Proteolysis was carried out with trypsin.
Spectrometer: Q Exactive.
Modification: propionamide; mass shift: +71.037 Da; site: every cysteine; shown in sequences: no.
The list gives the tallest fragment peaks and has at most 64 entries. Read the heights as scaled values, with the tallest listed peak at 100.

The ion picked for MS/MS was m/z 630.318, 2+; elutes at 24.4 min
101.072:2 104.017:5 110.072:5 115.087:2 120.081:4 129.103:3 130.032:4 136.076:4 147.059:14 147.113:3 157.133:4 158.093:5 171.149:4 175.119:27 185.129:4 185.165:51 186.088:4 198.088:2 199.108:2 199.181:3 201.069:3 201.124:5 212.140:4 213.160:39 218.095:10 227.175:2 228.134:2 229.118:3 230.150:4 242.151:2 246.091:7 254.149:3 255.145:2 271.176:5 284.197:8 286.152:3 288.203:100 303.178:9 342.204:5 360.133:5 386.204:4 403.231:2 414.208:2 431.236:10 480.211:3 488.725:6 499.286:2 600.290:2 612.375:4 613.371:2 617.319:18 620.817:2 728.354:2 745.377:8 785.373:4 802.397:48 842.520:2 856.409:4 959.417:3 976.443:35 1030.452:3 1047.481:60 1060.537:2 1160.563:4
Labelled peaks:
- Imm-Q, 101.07
- int(LA-CO), 157.13
- y1-NH3, 158.09
- y1, 175.12
- int(LA), 185.13
- a2, 185.17
- int(GQ), 186.09
- b2, 213.16
- int(AC-CO), 218.10
- int(AC), 246.09
- b3, 284.20
- y2-NH3, 286.15
- y2, 303.18
- int(CGQ), 360.13
- y3-NH3, 414.21
- y3, 431.24
- y7-NH3(2+), 480.21
- y7(2+), 488.73
- y4-NH3, 600.29
- y4, 617.32
- y5-NH3, 728.35
- y5, 745.38
- y6-NH3, 785.37
- y6, 802.40
- y7-NH3, 959.42
- y7, 976.44
- y8-NH3, 1030.45
- y8, 1047.48
- y9, 1160.56
ID: VLACGQWQQR [0.99]
Modified residues: only the fixed ones | Chemical formula: C54H86N18O15S | Calculated monoisotopic mass: 1258.6241 Da | Explained intensity: 64% | Cleavages seen: 9 of 9 | Observed mass: 1258.621 Da